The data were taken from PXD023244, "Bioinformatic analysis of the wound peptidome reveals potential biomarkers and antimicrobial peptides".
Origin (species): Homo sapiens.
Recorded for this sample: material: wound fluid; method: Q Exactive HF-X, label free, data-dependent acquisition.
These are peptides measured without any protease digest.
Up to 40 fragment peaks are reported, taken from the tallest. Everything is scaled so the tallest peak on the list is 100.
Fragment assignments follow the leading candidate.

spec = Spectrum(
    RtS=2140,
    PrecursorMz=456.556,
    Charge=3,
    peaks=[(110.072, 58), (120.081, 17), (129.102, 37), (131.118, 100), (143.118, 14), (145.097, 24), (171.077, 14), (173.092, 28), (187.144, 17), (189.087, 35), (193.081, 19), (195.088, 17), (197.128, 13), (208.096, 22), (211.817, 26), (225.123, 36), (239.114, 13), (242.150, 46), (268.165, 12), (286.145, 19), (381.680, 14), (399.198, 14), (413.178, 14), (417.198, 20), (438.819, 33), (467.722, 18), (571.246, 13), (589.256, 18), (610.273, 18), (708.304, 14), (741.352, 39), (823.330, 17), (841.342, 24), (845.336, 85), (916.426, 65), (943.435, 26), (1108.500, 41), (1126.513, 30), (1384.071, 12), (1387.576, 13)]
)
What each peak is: immonium H at 110.07 | y2 at 193.08 | b2-NH3 at 225.12 | b2 at 242.15 | y4-H2O at 413.18 | y6-H2O at 571.25 | y6 at 589.26 | y7-H2O at 708.30 | y8-H2O at 823.33 | y8 at 841.34 | y11-H2O at 1108.50 | y11 at 1126.51
Peptide call: LQATLDHTGHTSS
Estimated probability: 0.90
Not ruled out: none found
Calculated monoisotopic mass: 1366.6477 Da
Cleavages seen: 4 of 12
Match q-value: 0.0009
Precursor neutral mass: 1366.646 Da